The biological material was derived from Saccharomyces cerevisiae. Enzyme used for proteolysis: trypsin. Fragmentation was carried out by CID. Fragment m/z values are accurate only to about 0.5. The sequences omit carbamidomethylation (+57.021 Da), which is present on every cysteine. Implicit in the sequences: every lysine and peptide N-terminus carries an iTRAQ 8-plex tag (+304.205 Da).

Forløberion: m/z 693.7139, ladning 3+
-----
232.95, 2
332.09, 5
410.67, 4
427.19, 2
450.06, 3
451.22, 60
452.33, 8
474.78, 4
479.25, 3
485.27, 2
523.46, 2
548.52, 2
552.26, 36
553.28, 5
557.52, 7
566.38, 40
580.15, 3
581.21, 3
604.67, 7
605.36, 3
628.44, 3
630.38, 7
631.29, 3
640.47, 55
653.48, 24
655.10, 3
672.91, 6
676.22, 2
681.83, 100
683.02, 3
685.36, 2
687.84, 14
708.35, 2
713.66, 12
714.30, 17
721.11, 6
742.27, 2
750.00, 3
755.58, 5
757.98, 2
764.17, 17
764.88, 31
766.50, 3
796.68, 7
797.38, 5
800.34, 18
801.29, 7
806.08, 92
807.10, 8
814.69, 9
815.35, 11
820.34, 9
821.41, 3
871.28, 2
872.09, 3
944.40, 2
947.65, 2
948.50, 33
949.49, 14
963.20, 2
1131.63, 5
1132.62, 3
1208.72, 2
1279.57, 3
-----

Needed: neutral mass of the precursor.
The neutral mass is 2078.120 Da, from (m/z − 1.00728) × 3.

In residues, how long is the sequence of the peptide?
13 residues long.

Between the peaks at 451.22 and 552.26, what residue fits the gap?
The gap is 101.04, which matches threonine (T), residue mass 101.05.

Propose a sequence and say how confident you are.
SDVDVQPYAFTTK
Certainty: almost certain
Alternative assignments: nothing close

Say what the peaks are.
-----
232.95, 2 ?
332.09, 5 ?
410.67, 4 ?
427.19, 2 ?
450.06, 3 ?
451.22, 60 y1
452.33, 8 y1 isotope
474.78, 4 b6 2+
479.25, 3 a2
485.27, 2 ?
523.46, 2 ?
548.52, 2 ?
552.26, 36 y2
553.28, 5 y2 isotope
557.52, 7 ?
566.38, 40 y7 2+
580.15, 3 ?
581.21, 3 ?
604.67, 7 b8 2+
605.36, 3 ?
628.44, 3 ?
630.38, 7 y8 2+
631.29, 3 ?
640.47, 55 b9 2+
653.48, 24 y3
655.10, 3 ?
672.91, 6 ?
676.22, 2 ?
681.83, 100 ?
683.02, 3 ?
685.36, 2 ?
687.84, 14 prec-H2O 3+
708.35, 2 ?
713.66, 12 ?
714.30, 17 b10 2+
721.11, 6 ?
742.27, 2 ?
750.00, 3 ?
755.58, 5 ?
757.98, 2 ?
764.17, 17 ?
764.88, 31 b11 2+
766.50, 3 ?
796.68, 7 ?
797.38, 5 ?
800.34, 18 y4
801.29, 7 y4 isotope
806.08, 92 b12-H2O 2+
807.10, 8 ?
814.69, 9 ?
815.35, 11 b12 2+
820.34, 9 b5
821.41, 3 b5 isotope
871.28, 2 ?
872.09, 3 ?
944.40, 2 ?
947.65, 2 ?
948.50, 33 b6
949.49, 14 b6 isotope
963.20, 2 ?
1131.63, 5 y7
1132.62, 3 y7 isotope
1208.72, 2 ?
1279.57, 3 b9
-----